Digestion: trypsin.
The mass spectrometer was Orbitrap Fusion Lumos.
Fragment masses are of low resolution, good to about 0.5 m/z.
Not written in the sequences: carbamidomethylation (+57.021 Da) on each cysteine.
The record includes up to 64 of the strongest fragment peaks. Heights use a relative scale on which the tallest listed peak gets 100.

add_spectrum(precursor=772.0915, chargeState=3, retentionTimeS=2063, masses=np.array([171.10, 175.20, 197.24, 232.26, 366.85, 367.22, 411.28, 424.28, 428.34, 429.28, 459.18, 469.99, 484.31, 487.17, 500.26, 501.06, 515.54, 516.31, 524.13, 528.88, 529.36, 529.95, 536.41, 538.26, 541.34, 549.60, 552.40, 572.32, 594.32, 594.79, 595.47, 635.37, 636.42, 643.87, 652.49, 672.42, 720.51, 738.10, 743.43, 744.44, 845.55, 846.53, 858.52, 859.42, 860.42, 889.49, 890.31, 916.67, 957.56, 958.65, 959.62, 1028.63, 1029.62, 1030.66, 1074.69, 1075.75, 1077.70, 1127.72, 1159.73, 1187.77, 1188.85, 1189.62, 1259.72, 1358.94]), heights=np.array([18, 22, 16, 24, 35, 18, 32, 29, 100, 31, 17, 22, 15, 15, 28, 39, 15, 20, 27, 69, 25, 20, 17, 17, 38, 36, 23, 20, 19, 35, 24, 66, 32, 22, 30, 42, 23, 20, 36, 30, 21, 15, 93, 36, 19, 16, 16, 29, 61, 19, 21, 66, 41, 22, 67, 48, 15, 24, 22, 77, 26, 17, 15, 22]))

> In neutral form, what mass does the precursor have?
M = (m/z − 1.00728) × 3 = 2313.253 Da.

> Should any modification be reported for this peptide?
Modifications to report: none.

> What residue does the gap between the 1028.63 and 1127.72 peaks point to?
The difference is 99.09, which corresponds to valine (V), residue mass 99.07.

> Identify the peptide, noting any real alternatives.
RSVYEPLATGLVAVDAMIPVGR
Est. probability: 0.99
Next best: none close

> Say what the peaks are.
175.20 is y1+, 232.26 is y2+, 428.34 is y4+, 541.34 is y5+, 672.42 is y6+, 743.43 is y7+, 858.52 is y8+, 957.56 is y9+, 1028.63 is y10+, 1127.72 is y11+, 635.37 is b5+, 366.85 is b6++, 845.55 is b7+, 916.67 is b8+, 1074.69 is b10+, 1187.77 is b11+, 594.79 is b11++, 643.87 is b12++, 411.28 is y4-NH3+, 429.28 is y4+ iso1, 636.42 is b5+ iso1, 846.53 is b7+ iso1, 859.42 is y8+ iso1, 958.65 is y9+ iso1, 1029.62 is y10+ iso1, 1075.75 is b10+ iso1, 1188.85 is b11+ iso1

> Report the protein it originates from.
ATP synthase subunit alpha, chloroplastic (atpA, P26526), residues 141 to 162.

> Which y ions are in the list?
y1, y2, y4, y5, y6, y7, y8, y9, y10 and y11.